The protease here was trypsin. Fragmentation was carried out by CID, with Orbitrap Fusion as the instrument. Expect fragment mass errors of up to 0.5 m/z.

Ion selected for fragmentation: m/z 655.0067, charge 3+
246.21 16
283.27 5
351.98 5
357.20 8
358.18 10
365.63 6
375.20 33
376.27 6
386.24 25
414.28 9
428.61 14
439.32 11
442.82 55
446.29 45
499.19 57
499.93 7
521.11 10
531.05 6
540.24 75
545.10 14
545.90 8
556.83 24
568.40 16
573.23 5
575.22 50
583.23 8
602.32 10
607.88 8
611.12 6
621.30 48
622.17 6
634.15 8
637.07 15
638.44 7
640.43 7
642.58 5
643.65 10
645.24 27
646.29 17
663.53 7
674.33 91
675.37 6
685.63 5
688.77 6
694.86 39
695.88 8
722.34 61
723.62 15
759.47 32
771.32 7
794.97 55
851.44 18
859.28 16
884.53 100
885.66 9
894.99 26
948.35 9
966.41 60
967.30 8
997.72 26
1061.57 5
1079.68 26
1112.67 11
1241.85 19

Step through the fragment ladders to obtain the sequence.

A neutral mass of 1961.998 Da follows from the precursor at m/z 655.0067 with charge 3+.

The y ions, taken from the C-terminus, build up from water plus a proton (19.018):
y2 246.21: +227.19 = a gap, perhaps A + R, or L/I + N, or Q + V
y3 375.20: +128.99 = E
y4 446.29: +71.09 = A
y5 575.22: +128.93 = E
y6 722.34: +147.12 = F
y7 851.44: +129.10 = E
y8 966.41: +114.97 = D
y9 1079.68: +113.27 = L/I
MH+ minus the last y ion: 883.33 = a gap of unknown composition

We read the b series from the N-terminus, starting from a proton (1.007):
b2 414.28: +413.27 = a gap, perhaps A + L/I, or P + S, after taking off the terminal +229.16
b4 674.33: +260.05 = a gap, perhaps E + M, or F + L/I, or L/I + M(+15.99), or P + Y
b5 771.32: +96.99 = P
b6 884.53: +113.21 = L/I
b7 997.72: +113.19 = L/I
b8 1112.67: +114.95 = D

What the steps support is [413.27 Da][260.05 Da]PLLDEFEAE[227.19 Da]; they leave the rest open. Read L as L or I.

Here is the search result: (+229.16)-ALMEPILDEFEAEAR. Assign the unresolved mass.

(+229.16)-AL weighs 413.284, for the gap of 413.27.
ME weighs 260.083, for the gap of 260.05.
AR weighs 227.138, for the gap of 227.19.
The peptide's calculated mass is 1961.997 Da.

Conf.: 0.99
What each peak is: 884.53: b6 | 674.33: b4 | 540.24: y9^2 | 722.34: y6 | 966.41: y8 | 499.19: b7^2 | 794.97: b12^2 | 442.82: b6^2 | 575.22: y5 | 621.30: b9^2 | 446.29: y4 | 694.86: b10^2 | 375.20: y3 | 759.47: b11^2 | 645.24: y11^2 | 1079.68: y9 | 894.99: b14^2 | 997.72: b7 | 386.24: a2 or b5^2 | 556.83: b8^2 | 851.44: y7 | 859.28: b13^2 | 246.21: y2 | 1112.67: b8 | 358.18: y3-17 | 885.66: b6 13C | 414.28: b2 | 967.30: y8 13C | 357.20: y3-18 | 771.32: b5 | 675.37: b4 13C | 376.27: y3 13C | 1061.57: y9-18